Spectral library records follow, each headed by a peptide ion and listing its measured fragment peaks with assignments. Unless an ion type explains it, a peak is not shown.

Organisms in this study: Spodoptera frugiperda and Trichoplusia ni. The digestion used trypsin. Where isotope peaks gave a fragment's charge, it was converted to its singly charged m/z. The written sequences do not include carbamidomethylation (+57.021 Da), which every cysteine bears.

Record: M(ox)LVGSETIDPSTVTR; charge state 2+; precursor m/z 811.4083
175.119, 8 y1+; 197.129, 10 b2-CH4SO+; 201.124, 4 internal TV; 215.139, 3 internal TI; 233.132, 47 a2+
261.127, 39 b2+; 296.197, 13 b3-CH4SO+; 353.219, 4 b4-CH4SO+; 360.195, 34 b3+; 417.212, 7 b4+
660.368, 100 y6+; 775.395, 10 y7+; 888.481, 5 y8+; 989.527, 11 y9+; 1118.565, 5 y10+
1205.602, 6 y11+; 1262.622, 27 y12+; 1361.690, 11 y13+
Confidence: 99%